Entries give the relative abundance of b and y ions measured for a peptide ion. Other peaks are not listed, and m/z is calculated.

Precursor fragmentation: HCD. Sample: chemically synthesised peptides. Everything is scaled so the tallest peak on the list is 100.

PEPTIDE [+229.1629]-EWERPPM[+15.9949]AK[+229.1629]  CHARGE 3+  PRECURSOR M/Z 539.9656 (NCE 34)
346.204 | 13 (y_4++); 359.213 | 31 (b_1); 376.276 | 24 (y_1); 394.731 | 64 (y_5++); 415.722 | 100 (b_4++); 447.313 | 36 (y_2); 472.781 | 13 (y_6++); 537.302 | 7 (y_7++);
545.292 | 23 (b_2); 586.292 | 3 (b_7++); 594.348 | 6 (y_3); 621.811 | 2 (b_8++); 630.342 | 25 (y_8++); 674.335 | 20 (b_3); 788.454 | 15 (y_5); 830.436 | 8 (b_4);
1242.614 | 2 (b_8)

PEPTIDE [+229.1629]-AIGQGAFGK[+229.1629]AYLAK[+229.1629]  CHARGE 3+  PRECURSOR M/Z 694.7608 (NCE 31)
301.207 | 79 (b_1); 376.276 | 42 (y_1); 414.291 | 56 (b_2); 447.313 | 50 (y_2); 471.313 | 16 (b_3); 560.397 | 38 (y_3); 576.381 | 15 (y_6++); 599.371 | 22 (b_4);
604.892 | 37 (y_7++); 644.893 | 75 (b_9++); 656.393 | 12 (b_5); 678.426 | 33 (y_8++); 680.411 | 75 (b_10++); 713.945 | 13 (y_9++); 723.460 | 38 (y_4); 727.430 | 21 (b_6);
742.456 | 41 (y_10++); 761.943 | 57 (b_11++); 794.497 | 34 (y_5); 806.485 | 14 (y_11++); 818.485 | 42 (b_12++); 834.995 | 100 (y_12++); 854.003 | 31 (b_13++); 874.498 | 12 (b_7);
891.538 | 65 (y_13++); 1355.845 | 2 (y_8)

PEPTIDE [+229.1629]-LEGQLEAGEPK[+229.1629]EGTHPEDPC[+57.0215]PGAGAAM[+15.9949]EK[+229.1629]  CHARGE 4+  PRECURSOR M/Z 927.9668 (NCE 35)
326.681 | 2 (y_3++); 343.254 | 15 (b_1); 362.199 | 3 (y_4++); 376.276 | 31 (y_1); 461.747 | 2 (y_7++); 472.297 | 22 (b_2); 505.318 | 26 (y_2); 529.318 | 6 (b_3);
538.784 | 55 (y_9++); 618.799 | 4 (y_10++); 652.354 | 17 (y_3); 657.377 | 33 (b_4); 667.326 | 14 (y_11++); 679.034 | 21 (b_15+++); 711.384 | 3 (b_16+++); 723.391 | 23 (y_4);
754.399 | 23 (b_17+++); 770.461 | 24 (b_5); 792.741 | 100 (b_18+++); 794.428 | 12 (y_5); 805.961 | 10 (b_11++); 819.403 | 2 (y_19+++); 825.092 | 11 (b_19+++); 837.887 | 8 (y_14++);
851.449 | 39 (y_6); 851.754 | 2 (y_20+++); 870.483 | 21 (b_12++); 878.435 | 28 (b_20+++); 898.993 | 14 (b_13++); 899.504 | 44 (b_6); 922.487 | 14 (y_7); 929.794 | 11 (b_22+++);
949.517 | 39 (b_14++); 953.473 | 11 (b_23+++); 970.541 | 16 (b_7); 972.480 | 11 (b_24+++); 979.508 | 13 (y_8); 996.159 | 2 (b_25+++); 1018.047 | 91 (b_15++); 1027.562 | 13 (b_8);
1066.573 | 4 (b_16++); 1076.561 | 63 (y_9); 1131.094 | 14 (b_17++); 1156.605 | 47 (b_9); 1188.608 | 68 (b_18++); 1236.591 | 6 (y_10); 1317.150 | 8 (b_20++); 1333.644 | 20 (y_11);
1448.671 | 3 (y_12); 1674.766 | 2 (y_14)

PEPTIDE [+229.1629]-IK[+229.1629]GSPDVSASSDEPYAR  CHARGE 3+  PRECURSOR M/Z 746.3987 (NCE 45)
175.119 | 47 (y_1); 246.156 | 8 (y_2); 343.254 | 16 (b_1); 350.760 | 5 (b_2++); 379.270 | 7 (b_3++); 409.219 | 3 (y_3); 422.786 | 19 (b_4++); 506.272 | 66 (y_4);
528.826 | 100 (b_6++); 578.361 | 10 (b_7++); 621.877 | 15 (b_8++); 635.315 | 36 (y_5); 657.395 | 5 (b_9++); 700.512 | 5 (b_2); 700.911 | 3 (b_10++); 750.342 | 3 (y_6);
757.534 | 3 (b_3); 801.941 | 5 (b_12++); 837.374 | 5 (y_7); 844.566 | 4 (b_4); 866.462 | 1 (b_13++); 924.406 | 7 (y_8); 995.443 | 5 (y_9); 1056.645 | 9 (b_6);
1082.475 | 8 (y_10); 1155.714 | 1 (b_7); 1181.543 | 11 (y_11); 1296.570 | 1 (y_12); 1393.623 | 3 (y_13)

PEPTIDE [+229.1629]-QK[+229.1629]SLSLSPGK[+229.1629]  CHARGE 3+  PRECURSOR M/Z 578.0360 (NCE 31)
265.679 | 21 (y_3++); 309.195 | 6 (y_4++); 358.247 | 6 (b_2++); 376.276 | 13 (y_1); 401.763 | 10 (b_3++); 433.297 | 10 (y_2); 458.305 | 28 (b_4++); 501.821 | 37 (b_5++);
530.350 | 71 (y_3); 558.363 | 54 (b_6++); 601.879 | 100 (b_7++); 617.382 | 33 (y_4); 678.916 | 2 (b_9++); 687.940 | 9 (y_9++); 730.466 | 8 (y_5); 802.519 | 2 (b_3);
817.498 | 13 (y_6); 915.603 | 1 (b_4); 930.582 | 1 (y_7); 1002.635 | 2 (b_5); 1017.614 | 2 (y_8); 1115.719 | 2 (b_6); 1202.751 | 4 (b_7)

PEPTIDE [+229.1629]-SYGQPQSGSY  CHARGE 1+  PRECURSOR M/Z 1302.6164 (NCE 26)
317.202 | 3 (b_1); 480.266 | 9 (b_2); 537.287 | 7 (b_3); 638.278 | 30 (y_6); 665.346 | 100 (b_4); 762.398 | 3 (b_5); 890.457 | 25 (b_6); 977.489 | 24 (b_7);
986.421 | 7 (y_9); 1034.510 | 14 (b_8); 1121.542 | 25 (b_9)

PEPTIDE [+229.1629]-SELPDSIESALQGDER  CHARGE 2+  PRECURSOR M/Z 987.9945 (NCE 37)
175.119 | 25 (y_1); 304.162 | 89 (y_2); 317.202 | 18 (b_1); 419.188 | 2 (y_3); 446.245 | 100 (b_2); 476.210 | 6 (y_4); 559.329 | 54 (b_3); 604.269 | 5 (y_5);
656.382 | 2 (b_4); 717.353 | 5 (y_6); 771.409 | 35 (b_5); 788.390 | 6 (y_7); 858.441 | 16 (b_6); 875.422 | 19 (y_8); 971.525 | 7 (b_7); 1004.464 | 8 (y_9);
1100.567 | 10 (b_8); 1117.548 | 4 (y_10); 1187.599 | 7 (b_9); 1204.580 | 38 (y_11); 1258.636 | 7 (b_10); 1319.607 | 5 (y_12); 1371.720 | 4 (b_11); 1416.660 | 43 (y_13);
1499.779 | 2 (b_12); 1529.744 | 8 (y_14); 1658.787 | 3 (y_15); 1671.828 | 4 (b_14); 1800.870 | 2 (b_15)

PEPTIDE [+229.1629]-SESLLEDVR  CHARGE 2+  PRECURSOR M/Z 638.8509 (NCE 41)
175.119 | 32 (y_1); 274.187 | 100 (y_2); 317.202 | 6 (b_1); 389.214 | 4 (y_3); 446.245 | 11 (b_2); 533.277 | 21 (b_3); 631.341 | 1 (y_5); 646.361 | 23 (b_4);
759.445 | 10 (b_5); 831.457 | 3 (y_7); 888.488 | 5 (b_6); 960.500 | 1 (y_8); 1003.515 | 14 (b_7)

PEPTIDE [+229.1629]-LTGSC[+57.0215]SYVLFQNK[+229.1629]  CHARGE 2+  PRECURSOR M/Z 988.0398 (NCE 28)
343.254 | 100 (b_1); 376.276 | 47 (y_1); 444.302 | 41 (b_2); 490.319 | 53 (y_2); 501.323 | 17 (b_3); 588.355 | 23 (b_4); 618.377 | 52 (y_3); 748.386 | 20 (b_5);
765.446 | 61 (y_4); 835.418 | 17 (b_6); 878.530 | 58 (y_5); 977.598 | 38 (y_6); 998.481 | 30 (b_7); 1097.550 | 45 (b_8); 1140.661 | 11 (y_7); 1210.634 | 36 (b_9);
1227.693 | 12 (y_8); 1357.702 | 16 (b_10); 1387.724 | 12 (y_9); 1485.761 | 9 (b_11); 1531.778 | 12 (y_11); 1599.804 | 5 (b_12); 1632.825 | 12 (y_12)

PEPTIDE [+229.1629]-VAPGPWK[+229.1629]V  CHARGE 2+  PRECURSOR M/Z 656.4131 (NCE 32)
329.239 | 68 (b_1); 379.742 | 3 (y_4++); 400.276 | 100 (b_2); 408.252 | 1 (y_5++); 456.779 | 10 (y_6++); 475.344 | 9 (y_2); 492.297 | 10 (y_7++); 497.328 | 3 (b_3);
554.350 | 7 (b_4); 597.874 | 25 (b_7++); 661.423 | 2 (y_3); 758.476 | 11 (y_4); 815.498 | 10 (y_5); 837.482 | 2 (b_6); 912.550 | 61 (y_6); 983.588 | 26 (y_7)